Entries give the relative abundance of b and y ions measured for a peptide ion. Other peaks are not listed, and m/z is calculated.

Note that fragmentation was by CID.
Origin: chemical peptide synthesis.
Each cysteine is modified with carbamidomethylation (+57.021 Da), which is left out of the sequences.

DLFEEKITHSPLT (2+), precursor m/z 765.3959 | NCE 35
229.118[2] "b2"
330.202[15] "y3"
376.187[7] "b3"
381.687[2] "b6^2"
384.716[1] "y7^2"
417.234[15] "y4"
505.229[6] "b4"
513.285[2] "y9^2"
554.293[11] "y5"
557.282[5] "b9^2"
577.806[6] "y10^2"
600.798[6] "b10^2"
634.272[16] "b5"
649.325[24] "b11^2"
651.340[19] "y11^2"
655.341[16] "y6"
705.867[100] "b12^2"
707.882[25] "y12^2"
875.451[16] "b7"
896.520[12] "y8"
976.499[11] "b8"
1025.563[11] "y9"
1113.557[29] "b9"
1154.605[9] "y10"
1200.589[57] "b10"
1301.674[6] "y11"

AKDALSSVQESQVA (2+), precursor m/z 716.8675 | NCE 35
315.166[8] "b3"
317.182[2] "y3"
386.203[4] "b4"
386.714[2] "b8^2"
404.214[6] "y4"
499.287[31] "b5"
515.264[5] "b10^2"
533.257[7] "y5"
558.780[13] "b11^2"
586.320[24] "b6"
622.810[35] "b12^2"
661.315[29] "y6"
672.344[100] "b13^2"
673.352[13] "b7"
681.349[5] "y13^2"
760.384[6] "y7"
772.420[42] "b8"
847.416[11] "y8"
900.479[24] "b9"
934.448[28] "y9"
1029.521[25] "b10"
1047.532[6] "y10"
1116.553[11] "b11"
1118.569[2] "y11"
1233.596[2] "y12"
1244.612[23] "b12"

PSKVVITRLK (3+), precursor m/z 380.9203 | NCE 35
147.113[8] "y1"
157.097[15] "b3^2"
185.092[16] "b2"
206.631[2] "b4^2"
256.166[21] "b5^2"
259.176[7] "y4^2"
260.197[5] "y2"
313.187[36] "b3"
315.719[36] "y5^2"
363.231[74] "b7^2"
365.253[14] "y6^2"
412.255[19] "b4"
414.787[30] "y7^2"
416.298[10] "y3"
441.282[14] "b8^2"
478.834[50] "y8^2"
497.824[24] "b9^2"
511.324[15] "b5"
517.346[94] "y4"
522.350[100] "y9^2"
624.408[2] "b6"
630.430[41] "y5"
729.498[14] "y6"
828.567[9] "y7"

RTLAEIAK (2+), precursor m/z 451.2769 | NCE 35
147.113[21] "y1"
218.150[26] "y2"
258.156[1] "b2"
286.164[2] "b5^2"
331.234[36] "y3"
342.706[4] "b6^2"
371.240[2] "b3"
378.224[2] "b7^2"
442.277[72] "b4"
460.277[2] "y4"
531.314[2] "y5"
571.320[100] "b5"
644.398[3] "y6"
684.404[73] "b6"
745.445[6] "y7"
755.441[98] "b7"

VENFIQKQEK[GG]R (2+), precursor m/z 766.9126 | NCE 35
229.118[3] "b2"
343.161[11] "b3"
401.730[1] "y5^2"
417.257[39] "y2"
465.759[1] "y6^2"
490.230[18] "b4"
522.301[5] "y7^2"
546.299[18] "y3"
558.788[5] "b9^2"
595.836[22] "y8^2"
603.314[11] "b5"
652.857[100] "y9^2"
674.358[47] "y4"
679.857[2] "b10^2"
717.378[11] "y10^2"
731.372[9] "b6"
802.453[48] "y5"
859.467[2] "b7"
930.512[59] "y6"
987.526[4] "b8"
1043.596[25] "y7"
1116.568[16] "b9"
1190.664[4] "y8"
1304.707[4] "y9"
1358.706[5] "b10"

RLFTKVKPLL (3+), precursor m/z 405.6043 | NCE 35
132.102[15] "y1"
245.186[7] "y2"
259.658[3] "b4^2"
270.192[7] "b2"
285.205[10] "y5^2"
323.705[13] "b5^2"
342.239[18] "y3"
349.252[23] "y6^2"
373.240[10] "b6^2"
399.776[75] "y7^2"
417.261[18] "b3"
437.287[10] "b7^2"
470.334[16] "y4"
473.310[2] "y8^2"
485.813[15] "b8^2"
518.309[30] "b4"
529.852[5] "y9^2"
542.355[100] "b9^2"
569.402[52] "y5"
646.404[11] "b5"
697.497[5] "y6"
745.472[3] "b6"
873.567[3] "b7"